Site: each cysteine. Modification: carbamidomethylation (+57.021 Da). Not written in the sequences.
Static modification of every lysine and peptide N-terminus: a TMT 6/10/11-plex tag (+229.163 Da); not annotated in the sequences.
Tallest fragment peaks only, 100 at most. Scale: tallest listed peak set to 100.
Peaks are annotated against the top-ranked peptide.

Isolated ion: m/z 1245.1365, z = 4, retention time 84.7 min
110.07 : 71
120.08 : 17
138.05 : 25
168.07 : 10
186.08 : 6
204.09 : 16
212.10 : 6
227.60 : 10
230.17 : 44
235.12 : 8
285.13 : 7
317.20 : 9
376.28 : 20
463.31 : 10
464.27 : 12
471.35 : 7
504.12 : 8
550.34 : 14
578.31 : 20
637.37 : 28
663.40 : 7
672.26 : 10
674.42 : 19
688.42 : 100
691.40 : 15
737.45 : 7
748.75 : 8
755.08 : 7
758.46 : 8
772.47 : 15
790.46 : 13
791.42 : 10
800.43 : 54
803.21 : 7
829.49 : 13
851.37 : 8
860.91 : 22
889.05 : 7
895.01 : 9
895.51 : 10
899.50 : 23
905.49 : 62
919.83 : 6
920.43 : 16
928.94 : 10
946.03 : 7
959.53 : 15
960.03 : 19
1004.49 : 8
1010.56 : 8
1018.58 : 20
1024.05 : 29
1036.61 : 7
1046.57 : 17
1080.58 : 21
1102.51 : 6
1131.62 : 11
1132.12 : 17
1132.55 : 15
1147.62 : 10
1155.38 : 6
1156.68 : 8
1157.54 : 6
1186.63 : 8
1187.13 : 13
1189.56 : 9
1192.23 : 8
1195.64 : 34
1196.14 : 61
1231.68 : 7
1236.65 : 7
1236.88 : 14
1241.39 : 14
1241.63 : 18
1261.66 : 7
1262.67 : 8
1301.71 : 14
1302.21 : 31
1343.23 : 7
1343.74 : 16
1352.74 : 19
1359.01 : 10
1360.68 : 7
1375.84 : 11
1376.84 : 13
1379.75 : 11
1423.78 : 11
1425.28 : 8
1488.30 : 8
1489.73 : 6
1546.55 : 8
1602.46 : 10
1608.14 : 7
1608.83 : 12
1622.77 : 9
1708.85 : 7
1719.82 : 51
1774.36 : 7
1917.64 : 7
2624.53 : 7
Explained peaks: 376.28: y_1 +K, 463.31: y_2 +S, 550.34: y_3 +S, 637.37: y_4 +S, 800.43: y_5 +Y, 899.50: y_6 +V, 1046.57: y_7 +F, 1147.62: y_8 +T, 1261.66: y_9 +N, 1622.77: y_12 +NSC, 1719.82: y_13 +P, 928.94: y_14^2 +H, 1102.51: y_17^2 +AEF, 317.20: b_1 +S, 464.27: b_2 +F, 578.31: b_3 +N, 691.40: b_4 +I, 790.46: b_5 +V, 905.49: b_6 +D, 1018.58: b_7 +I, 1375.84: b_8 +K, 688.42: b_8^2, 772.47: b_10^2 +PA, 829.49: b_11^2 +N, 895.01: b_12^2 +M, 959.53: b_13^2 +E, 1024.05: b_14^2 +E, 1080.58: b_15^2 +L, 1195.64: b_17^2 +TE, 1301.71: b_19^2 +VI, 920.43: y_14-NH3^2, 1186.63: b_17-H2O^2, 1187.13: b_17-NH3^2, 1236.65: b_18-NH3^2, 1343.23: b_20-H2O^2, 663.40: a_4, 212.10: int(PN), 235.12: int(HP), 285.13: int(FH), 471.35: int(IK), 672.26: int(PANMEE), 110.07: imm. H, 120.08: imm. F, 230.17: cleaved tag, 895.51: b_12^2+i, 960.03: b_13^2+i, 1196.14: b_17^2+i, 1262.67: y_9+i, 1302.21: b_19^2+i, 1343.74: b_20-H2O^2+i, 1376.84: b_8+i
Suggested sequence: SFNIVDIKPANMEELTEVITAAEFHPNSCNTFVYSSSK
Confidence: 99%
Theoretical neutral mass: 4976.5185 Da
Precursor mass error: -0.3 ppm
Matched intensity: 68%
Bond coverage: 29 of 37
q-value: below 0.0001
Taxon: Mus musculus
Residues the ladder does not order: P9-A10, T16-E17, V18-I19, T20-A21, A22-F24, N27-C29

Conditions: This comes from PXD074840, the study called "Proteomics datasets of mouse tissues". Material from Mus musculus was analysed. Sample conditions: strain: C57BL/6N; sex: male and female mixed in TMT set. Protease: trypsin. The fragmentation method was HCD, and the measurements were made on Orbitrap Exploris 240.